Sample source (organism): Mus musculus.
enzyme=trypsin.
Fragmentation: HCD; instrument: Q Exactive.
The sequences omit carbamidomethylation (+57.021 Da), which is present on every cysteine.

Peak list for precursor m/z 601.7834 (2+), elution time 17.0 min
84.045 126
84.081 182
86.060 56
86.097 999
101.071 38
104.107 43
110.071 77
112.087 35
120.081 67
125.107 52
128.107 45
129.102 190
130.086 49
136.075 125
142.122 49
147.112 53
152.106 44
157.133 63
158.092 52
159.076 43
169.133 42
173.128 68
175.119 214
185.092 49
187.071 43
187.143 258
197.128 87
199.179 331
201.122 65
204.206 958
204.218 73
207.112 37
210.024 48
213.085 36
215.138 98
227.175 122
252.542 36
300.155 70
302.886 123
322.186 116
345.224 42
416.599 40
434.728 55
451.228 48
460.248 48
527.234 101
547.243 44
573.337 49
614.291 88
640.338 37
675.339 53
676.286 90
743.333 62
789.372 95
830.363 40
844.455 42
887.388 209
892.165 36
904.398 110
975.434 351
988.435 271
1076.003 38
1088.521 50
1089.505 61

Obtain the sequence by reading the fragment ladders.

The precursor m/z of 601.7834 at charge 2+ translates to a neutral mass of 1201.552 Da.

y ladder, read from the C-terminal end, beginning with water plus a proton (19.018):
y1 175.119: +156.101 = R
y2 322.186: +147.067 = F
y3 451.228: +129.042 = a gap consistent with E
y4 614.291: +163.063 = Y
y5 743.333: +129.042 = E
y6 830.363: +87.030 = S
y7 887.388: +57.025 = G
y8 988.435: +101.047 = T
What is left from the last y ion to MH+: 214.12 = possibly L/I + T

From these steps alone: (214.12 Da)TGSEY(129.042 Da)FR.

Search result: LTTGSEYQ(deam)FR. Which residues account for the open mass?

214.12: LT, 214.132 by calculation
129.042: Q(deam), 129.043 by calculation
Peptide mass: 1201.562 Da (calculated).

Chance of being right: 0.99
Fragment matches: 84.045: immonium E-18, 86.097: immonium L/I, 112.087: immonium R-17, 120.081: immonium F, 136.075: immonium Y, 158.092: y1-17, 175.119: y1, 187.143: a2, 197.128: b2-18, 215.138: b2, 322.186: y2, 451.228: y3, 614.291: y4, 743.333: y5, 830.363: y6, 887.388: y7, 988.435: y8